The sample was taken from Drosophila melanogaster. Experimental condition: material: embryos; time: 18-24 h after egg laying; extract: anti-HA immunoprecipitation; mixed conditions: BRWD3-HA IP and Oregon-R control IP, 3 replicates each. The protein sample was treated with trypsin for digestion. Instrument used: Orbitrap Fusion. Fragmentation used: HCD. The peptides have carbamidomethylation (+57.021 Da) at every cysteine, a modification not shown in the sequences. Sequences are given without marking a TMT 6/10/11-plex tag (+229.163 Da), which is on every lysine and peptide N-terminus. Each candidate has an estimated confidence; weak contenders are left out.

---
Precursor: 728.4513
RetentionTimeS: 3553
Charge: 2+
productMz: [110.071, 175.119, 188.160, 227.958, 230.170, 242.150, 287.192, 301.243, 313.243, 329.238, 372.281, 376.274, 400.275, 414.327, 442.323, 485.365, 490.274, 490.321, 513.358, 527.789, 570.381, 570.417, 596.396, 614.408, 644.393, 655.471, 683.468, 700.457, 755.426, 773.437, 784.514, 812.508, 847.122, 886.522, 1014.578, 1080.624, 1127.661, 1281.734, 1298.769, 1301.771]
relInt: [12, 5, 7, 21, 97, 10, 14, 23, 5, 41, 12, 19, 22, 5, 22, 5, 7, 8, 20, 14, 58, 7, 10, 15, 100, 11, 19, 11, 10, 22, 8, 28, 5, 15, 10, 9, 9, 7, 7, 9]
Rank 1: VIQLEPGNK
ID confidence: 0.99
Not ruled out: none close
Monoisotopic mass: 1454.8863 Da
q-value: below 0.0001
Residues whose order the peaks leave open: P6-G7
Annotated peaks:
230.170,intact tag
242.150,internal IQ
301.243,a(1)
329.238,b(1)
376.274,y(1)
414.327,a(2)
442.323,b(2)
490.321,y(2)
570.381,b(3)
644.393,y(4)
655.471,a(4)
683.468,b(4)
755.426,y(5)-H2O
773.437,y(5)
784.514,a(5)
812.508,b(5)
886.522,y(6)
1014.578,y(7)
1080.624,b(8)
1127.661,y(8)